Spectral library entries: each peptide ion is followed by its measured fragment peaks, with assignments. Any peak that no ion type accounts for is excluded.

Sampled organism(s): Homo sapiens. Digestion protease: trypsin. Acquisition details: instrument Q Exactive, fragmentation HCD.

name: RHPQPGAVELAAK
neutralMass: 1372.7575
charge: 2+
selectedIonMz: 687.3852
mz: [101.07, 101.11, 110.07, 129.10, 130.09, 147.11, 200.14, 201.12, 218.15, 226.12, 235.12, 277.14, 289.18, 294.16, 372.70, 402.27, 422.23, 454.23, 486.75, 519.28, 531.31, 543.29, 578.81, 609.33, 614.33, 678.87, 744.38, 815.46, 843.45, 855.49, 972.50, 1057.59, 1080.61, 1085.58, 1128.62, 1156.61, 1199.65, 1227.66]
height: [84, 49, 162, 724, 326, 645, 89, 71, 508, 125, 53, 54, 251, 203, 190, 211, 215, 49, 999, 320, 74, 536, 306, 61, 72, 84, 115, 67, 109, 170, 470, 83, 94, 164, 119, 311, 156, 239]
ann: ["imm. Q", "imm. K", "imm. H", "y1-H2O+", "y1-NH3+", "y1+", "y2-H2O+", "y2-NH3+", "y2+", "internal PQ", "internal HP", "b2-NH3+", "y3+", "b2+", "b7++", "y4+", "b8++", "internal PGAVE", "b9++", "b4+", "y5+", "b10++", "b11++", "y12++", "b12++", "parent-NH3++", "b7+", "a8+", "b8+", "y9+", "b9+", "a10+", "y11+", "b10+", "a11+", "b11+", "y12-H2O+", "b12+"]
Probability correct: 0.99

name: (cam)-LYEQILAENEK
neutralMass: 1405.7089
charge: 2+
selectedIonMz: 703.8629
mz: [101.07, 102.06, 129.10, 136.08, 143.12, 147.11, 171.11, 173.09, 185.13, 201.09, 230.11, 258.11, 258.14, 306.18, 334.18, 390.20, 463.22, 519.24, 590.28, 686.36, 816.45, 927.48, 944.51, 1073.55, 1236.62]
height: [102, 60, 288, 309, 999, 108, 69, 49, 48, 61, 50, 53, 163, 623, 137, 100, 90, 85, 196, 200, 109, 65, 81, 193, 116]
ann: ["imm. Q", "imm. E", "y1-H2O+", "imm. Y", "a1+", "y1+", "b1+", "internal AE-CO", "internal LA", "internal AE", "internal EQ-CO", "internal EQ", "y2-H2O+", "a2+", "b2+", "y3+", "b3+", "y4+", "y5+", "b5-H2O+", "y7+", "y8-NH3+", "y8+", "y9+", "y10+"]
Probability correct: 0.85

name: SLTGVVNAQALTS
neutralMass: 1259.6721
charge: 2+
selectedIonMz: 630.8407
mz: [87.06, 101.07, 106.05, 173.13, 189.09, 201.12, 207.10, 256.16, 258.14, 271.14, 285.15, 302.17, 314.14, 341.18, 359.19, 385.18, 430.26, 440.25, 458.26, 539.31, 742.40, 923.49, 924.48]
height: [85, 138, 127, 959, 399, 609, 999, 80, 224, 102, 88, 210, 109, 253, 98, 203, 83, 166, 156, 95, 104, 137, 112]
ann: ["imm. N", "imm. Q", "y1+", "a2+", "y2-H2O+", "b2+", "y2+", "internal GVV", "internal TGV", "internal AQA", "internal VNA", "b3+", "internal NAQ", "b4-H2O+", "b4+", "internal NAQA", "a5+", "b5-H2O+", "b5+", "b6-H2O+", "b8+", "b10-H2O+", "b10-NH3+"]
Probability correct: 0.99

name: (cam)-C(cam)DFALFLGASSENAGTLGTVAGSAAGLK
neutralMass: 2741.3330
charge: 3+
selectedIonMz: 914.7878
mz: [190.06, 201.12, 215.14, 217.08, 218.06, 317.22, 333.08, 388.25, 459.29, 480.15, 533.18, 546.32, 551.19, 603.34, 664.27, 674.38, 773.45, 811.34, 874.50, 924.43, 931.51, 981.45, 1044.60, 1052.48, 1145.64, 1184.65, 1202.67]
height: [123, 120, 82, 71, 290, 148, 212, 154, 90, 281, 97, 102, 646, 467, 414, 513, 236, 307, 192, 134, 999, 110, 256, 109, 107, 113, 279]
ann: ["a1+", "internal TV", "internal TL", "internal SE", "b1+", "y3+", "b2+", "y4+", "y5+", "b3+", "b4-H2O+", "y6+", "b4+", "y7+", "b5+", "y8+", "y9+", "b6+", "y10+", "b7+", "y11+", "b8+", "y12+", "b9+", "y13+", "y14-H2O+", "y14+"]
Probability correct: 0.85

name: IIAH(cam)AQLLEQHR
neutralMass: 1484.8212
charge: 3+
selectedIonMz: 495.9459
mz: [110.07, 158.09, 175.12, 199.18, 200.10, 227.17, 238.13, 266.12, 276.14, 285.14, 295.15, 312.18, 337.16, 341.68, 346.19, 379.21, 394.18, 423.21, 440.23, 450.25, 465.22, 492.29, 551.26, 552.25, 563.33, 569.27, 586.30, 594.81, 621.82, 630.33, 663.39, 665.33, 678.35, 682.36, 686.87, 691.38, 795.44, 804.47, 906.47, 917.55, 923.50, 977.50, 994.54]
height: [145, 49, 581, 799, 52, 186, 164, 862, 92, 50, 57, 222, 192, 89, 96, 169, 61, 71, 461, 99, 162, 103, 83, 111, 159, 999, 73, 412, 108, 619, 69, 62, 72, 549, 400, 722, 225, 368, 77, 49, 293, 80, 672]
ann: ["imm. H", "y1-NH3+", "y1+", "a2+", "internal AQ", "b2+", "internal AH(cam)-CO", "internal AH(cam)", "y4-H2O++", "y4++", "y2-NH3+", "y2+", "internal AH(cam)A", "y5++", "b6++", "internal IAH(cam)", "internal H(cam)AQ", "y3-NH3+", "y3+", "internal IAH(cam)A", "internal AH(cam)AQ", "b4+", "y4-H2O+", "y4-NH3+", "b5+", "y4+", "y9-NH3++", "y9++", "y10-NH3++", "y10++", "a6+", "y5-NH3+", "y11-NH3++", "y5+", "y11++", "b6+", "y6+", "b7+", "y7-NH3+", "b8+", "y7+", "y8-NH3+", "y8+"]
Probability correct: 0.90